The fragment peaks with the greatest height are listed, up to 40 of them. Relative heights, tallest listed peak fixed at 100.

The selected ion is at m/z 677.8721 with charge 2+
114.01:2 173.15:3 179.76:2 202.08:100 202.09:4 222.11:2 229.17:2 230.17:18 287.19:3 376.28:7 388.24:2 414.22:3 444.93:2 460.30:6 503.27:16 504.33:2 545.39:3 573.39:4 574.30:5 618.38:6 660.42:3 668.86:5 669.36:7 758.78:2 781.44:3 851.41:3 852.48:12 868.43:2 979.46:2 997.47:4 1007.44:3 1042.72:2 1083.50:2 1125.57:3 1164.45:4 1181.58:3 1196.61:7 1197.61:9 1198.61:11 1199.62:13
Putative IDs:
1. (+229.16)-ASDAYNQK(+229.16) (0.55)
2. (+229.16)-GTDAYNQK(+229.16) (0.35)
Different peptides fit this precursor.
Precursor neutral mass: 1353.730 Da
Fragment matches (best match): {"230.17": "tag ion", "376.28": "y1", "388.24": "b2", "503.27": "b3", "504.33": "y2", "574.30": "b4", "618.38": "y3", "668.86": "precursor-H2O^2", "669.36": "precursor-NH3^2", "781.44": "y4", "851.41": "b6", "852.48": "y5", "979.46": "b7"}

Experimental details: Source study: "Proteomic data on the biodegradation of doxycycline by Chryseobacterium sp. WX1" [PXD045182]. Taxonomy: Chryseobacterium sp. P567. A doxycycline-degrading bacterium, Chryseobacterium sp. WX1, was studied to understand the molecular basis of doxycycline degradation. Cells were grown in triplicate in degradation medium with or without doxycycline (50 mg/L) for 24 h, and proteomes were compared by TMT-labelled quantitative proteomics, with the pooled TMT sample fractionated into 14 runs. Sample details: strain: WX1; material: cells; time: 24 h; medium: doxycycline degradation medium. The enzyme used for digestion was trypsin. Precursors were fragmented using HCD; instrument: Orbitrap Exploris 480.